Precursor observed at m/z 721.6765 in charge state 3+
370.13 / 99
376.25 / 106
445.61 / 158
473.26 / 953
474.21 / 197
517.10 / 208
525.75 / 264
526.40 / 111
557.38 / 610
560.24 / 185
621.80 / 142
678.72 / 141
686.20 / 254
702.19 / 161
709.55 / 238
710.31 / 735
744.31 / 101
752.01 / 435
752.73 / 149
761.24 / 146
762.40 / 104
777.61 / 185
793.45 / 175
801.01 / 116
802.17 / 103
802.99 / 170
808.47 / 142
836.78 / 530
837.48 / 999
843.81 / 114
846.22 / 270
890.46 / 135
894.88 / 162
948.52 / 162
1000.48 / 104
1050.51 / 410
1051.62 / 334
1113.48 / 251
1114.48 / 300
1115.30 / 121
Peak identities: y3 = 370.13, y4 = 517.10, y6 = 761.24, y10 = 1113.48, b6 = 890.46, b7 = 1050.51, b11++ = 702.19, b7 isotope = 1051.62
Leading candidate: (+229.16)-TFPSDLC(+57.02)PPSAPFFGFM(+15.99)
Assignment confidence: good, 90%
PTMs: a TMT 6/10/11-plex tag on the N-terminus, carbamidomethylation on C7 and oxidation on M17
Molecular formula: C99[13C]4H144N19[15N]O27S2
Calculated mass: 2162.0056 Da
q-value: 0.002
Taxon: Paratrimastix pyriformis
Neutral mass: 2162.008 Da
Termini: one end was not made by the enzyme
Order not shown by the fragments: T1-L6, P8-A11, P12-F13, G15-M17

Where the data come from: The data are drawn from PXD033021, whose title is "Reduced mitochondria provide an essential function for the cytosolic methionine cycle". The sample was prepared from Paratrimastix pyriformis. Digestion of the proteins employed trypsin. Note that the data were acquired on Orbitrap Fusion with CID fragmentation. The fragment scans are low resolution (about ±0.5 m/z).